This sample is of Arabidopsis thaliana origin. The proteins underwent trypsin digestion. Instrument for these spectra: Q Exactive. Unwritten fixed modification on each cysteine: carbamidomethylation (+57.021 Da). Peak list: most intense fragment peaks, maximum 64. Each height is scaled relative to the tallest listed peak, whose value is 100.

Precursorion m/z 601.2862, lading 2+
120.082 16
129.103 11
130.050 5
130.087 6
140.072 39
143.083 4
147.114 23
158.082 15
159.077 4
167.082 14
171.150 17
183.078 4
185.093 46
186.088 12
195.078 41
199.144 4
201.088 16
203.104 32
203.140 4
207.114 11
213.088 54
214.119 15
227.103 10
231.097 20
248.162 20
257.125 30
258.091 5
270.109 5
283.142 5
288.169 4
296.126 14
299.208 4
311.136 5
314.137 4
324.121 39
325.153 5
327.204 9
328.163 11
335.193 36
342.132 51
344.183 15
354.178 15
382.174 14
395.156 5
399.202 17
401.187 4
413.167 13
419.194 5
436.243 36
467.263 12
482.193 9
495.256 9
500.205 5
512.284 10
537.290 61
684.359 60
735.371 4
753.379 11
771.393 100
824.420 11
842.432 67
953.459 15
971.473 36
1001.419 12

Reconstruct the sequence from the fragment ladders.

The precursor is at m/z 601.2862, its charge is 2+, and its neutral mass is 1200.558 Da.

y series, C-terminal residue first, counted from water plus a proton (19.018):
y1 147.114: +128.096 = K
y2 248.162: +101.048 = T
y3 335.193: +87.031 = S
y4 436.243: +101.050 = T
y5 537.290: +101.047 = T
y6 684.359: +147.069 = F
y7 771.393: +87.034 = S
y8 842.432: +71.039 = A
y9 971.473: +129.041 = E
From the final y ion to the full peptide (MH+): 230.09 = a gap that fits E + T, or M + V (order open)

What the steps support is [gap 230.09]EASFTTSTK; they leave the rest open.

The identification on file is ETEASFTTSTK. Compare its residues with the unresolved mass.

ET accounts for the 230.09 gap (calc. 230.090).
Calculated mass 1200.551 Da; observed 1200.558 Da.

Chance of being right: 0.99
Matched peaks:
771.393: y7
842.432: y8
537.290: y5
684.359: y6
213.088: b2-H2O
342.132: b3-H2O
335.193: y3
971.473: y9
436.243: y4
203.104: a2
147.114: y1
248.162: y2
231.097: b2
120.082: immonium F
201.088: internal EA
953.459: y9-H2O
413.167: b4-H2O
753.379: y7-H2O
824.420: y8-H2O
129.103: y1-H2O
130.087: y1-NH3
500.205: b5-H2O
183.078: internal EA-H2O
159.077: internal AS